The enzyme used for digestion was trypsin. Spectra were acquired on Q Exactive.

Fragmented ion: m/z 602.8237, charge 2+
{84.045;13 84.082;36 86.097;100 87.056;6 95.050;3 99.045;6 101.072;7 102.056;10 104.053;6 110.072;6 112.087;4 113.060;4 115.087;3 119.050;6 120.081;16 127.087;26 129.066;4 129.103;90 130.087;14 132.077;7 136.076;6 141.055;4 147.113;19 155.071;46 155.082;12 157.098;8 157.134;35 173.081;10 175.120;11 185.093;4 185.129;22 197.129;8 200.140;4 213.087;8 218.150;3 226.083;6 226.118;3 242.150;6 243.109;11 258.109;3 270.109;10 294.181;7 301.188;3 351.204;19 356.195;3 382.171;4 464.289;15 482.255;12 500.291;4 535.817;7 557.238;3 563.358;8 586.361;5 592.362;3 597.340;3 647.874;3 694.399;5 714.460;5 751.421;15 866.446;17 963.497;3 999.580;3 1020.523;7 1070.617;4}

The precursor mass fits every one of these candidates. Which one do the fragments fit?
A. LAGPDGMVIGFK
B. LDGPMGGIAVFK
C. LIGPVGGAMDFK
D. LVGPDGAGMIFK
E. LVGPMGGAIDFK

A
Compare the matched b and y ions: 13 for A, 3 for B, 2 for C, 3 for D and 2 for E.

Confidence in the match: 0.99
Fragment annotation: immonium K-NH3 at 84.082, immonium L/I at 86.097, internal AG-CO at 101.072, immonium M at 104.053, immonium F at 120.081, internal GP-CO at 127.087, internal AG at 129.066, y1-H2O at 129.103, y1-NH3 at 130.087, y1 at 147.113, internal GP at 155.082, a2 at 157.134, internal PD-CO at 185.093, b2 at 185.129, internal PD at 213.087, internal AGP at 226.118, b3 at 242.150, internal GPD at 270.109, y2 at 294.181, y3 at 351.204, y4 at 464.289, y9^2 at 482.255, y5 at 563.358, y6 at 694.399, y7 at 751.421, y8 at 866.446, y9 at 963.497, y10 at 1020.523